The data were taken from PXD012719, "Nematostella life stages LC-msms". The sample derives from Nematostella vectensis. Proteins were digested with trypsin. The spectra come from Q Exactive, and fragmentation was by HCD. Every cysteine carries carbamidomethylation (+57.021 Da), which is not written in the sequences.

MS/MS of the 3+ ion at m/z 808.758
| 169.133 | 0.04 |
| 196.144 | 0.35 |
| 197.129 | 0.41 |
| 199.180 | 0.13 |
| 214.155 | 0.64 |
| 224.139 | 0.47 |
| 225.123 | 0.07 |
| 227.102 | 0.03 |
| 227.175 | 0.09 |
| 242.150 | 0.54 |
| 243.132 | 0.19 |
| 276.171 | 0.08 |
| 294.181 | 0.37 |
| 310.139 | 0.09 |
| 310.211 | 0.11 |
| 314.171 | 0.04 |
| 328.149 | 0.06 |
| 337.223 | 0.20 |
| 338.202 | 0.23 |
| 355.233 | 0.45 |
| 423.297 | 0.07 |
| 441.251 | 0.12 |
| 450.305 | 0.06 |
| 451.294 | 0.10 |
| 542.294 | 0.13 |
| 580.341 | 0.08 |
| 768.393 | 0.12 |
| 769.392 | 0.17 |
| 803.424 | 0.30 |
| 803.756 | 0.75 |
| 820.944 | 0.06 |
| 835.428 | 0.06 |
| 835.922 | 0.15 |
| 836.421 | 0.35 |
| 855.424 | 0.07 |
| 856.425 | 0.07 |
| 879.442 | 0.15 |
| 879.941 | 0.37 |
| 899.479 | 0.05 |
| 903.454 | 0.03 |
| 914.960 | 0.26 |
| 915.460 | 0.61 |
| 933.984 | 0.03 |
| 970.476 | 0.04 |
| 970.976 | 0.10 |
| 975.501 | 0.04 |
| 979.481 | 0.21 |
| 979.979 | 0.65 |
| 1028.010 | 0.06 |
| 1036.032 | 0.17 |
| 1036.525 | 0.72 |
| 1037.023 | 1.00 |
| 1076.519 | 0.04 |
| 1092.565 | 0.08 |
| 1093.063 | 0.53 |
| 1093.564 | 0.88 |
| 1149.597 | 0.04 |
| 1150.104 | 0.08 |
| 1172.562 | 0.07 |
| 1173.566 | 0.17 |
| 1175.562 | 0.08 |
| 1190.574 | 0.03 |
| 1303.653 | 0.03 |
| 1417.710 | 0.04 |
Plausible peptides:
1. QLIIEASPMRLPGYSPETFFK (0.90)
Chemical formula: C113H174N26O31S; Calculated mass: 2423.2559 Da; Bond coverage: 9 of 20; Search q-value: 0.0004; Protein's organism: Nematostella vectensis; Order not shown by the fragments: Q1-L2, I4-S7, P8-L11, P12-Y14, P16-E17, F20-K21
Peaks accounted for: a(2) at 214.155, b(2)-H2O at 224.139, b(2)-NH3 at 225.123, b(2) at 242.150, y(2)-H2O at 276.171, y(2) at 294.181, int(PET-H2O) at 310.139, int(IEA) at 314.171, int(PET) at 328.149, b(3)-H2O at 337.223, b(3) at 355.233, y(3) at 441.251, b(4)-H2O at 450.305, b(4)-NH3 at 451.294, y(4) at 542.294, y(6) at 768.393, y(14)^2 at 835.428, y(7) at 855.424, y(7) M+1 at 856.425, y(10) at 1172.562